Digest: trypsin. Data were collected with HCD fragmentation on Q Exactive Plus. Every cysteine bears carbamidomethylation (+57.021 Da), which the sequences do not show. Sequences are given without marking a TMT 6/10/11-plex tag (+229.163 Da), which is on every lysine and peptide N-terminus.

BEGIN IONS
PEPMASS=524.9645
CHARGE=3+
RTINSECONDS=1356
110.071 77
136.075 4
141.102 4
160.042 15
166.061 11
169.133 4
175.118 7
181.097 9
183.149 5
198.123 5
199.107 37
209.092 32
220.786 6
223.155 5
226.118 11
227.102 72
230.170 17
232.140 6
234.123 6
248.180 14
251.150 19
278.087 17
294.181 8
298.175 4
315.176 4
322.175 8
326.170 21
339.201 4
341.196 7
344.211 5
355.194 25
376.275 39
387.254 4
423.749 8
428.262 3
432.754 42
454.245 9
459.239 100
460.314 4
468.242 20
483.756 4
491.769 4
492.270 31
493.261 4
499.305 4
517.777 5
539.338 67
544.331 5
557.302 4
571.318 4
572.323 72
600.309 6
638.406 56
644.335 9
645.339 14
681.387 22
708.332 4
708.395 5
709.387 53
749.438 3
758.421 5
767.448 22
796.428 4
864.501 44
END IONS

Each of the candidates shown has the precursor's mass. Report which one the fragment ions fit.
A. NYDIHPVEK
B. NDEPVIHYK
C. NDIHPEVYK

NDIHPEVYK, candidate C. Per candidate, the matched b and y ions number 2 for A, 5 for B and 13 for C.

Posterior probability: 0.99
What each peak is:
H immonium	110.071
Y immonium	136.075
internal PE-CO	199.107
internal PE-H2O	209.092
internal IH-CO	223.155
internal PE	227.102
cleaved tag	230.170
internal IH	251.150
internal PEV	326.170
b1	344.211
b4^2+	355.194
y1	376.275
y5-H2O^2+	423.749
y5^2+	432.754
b2	459.239
b6^2+	468.242
b7^2+	517.777
y2	539.338
a3	544.331
b3	572.323
y3	638.406
a4	681.387
b4	709.387
y4-H2O	749.438
y4	767.448
y5	864.501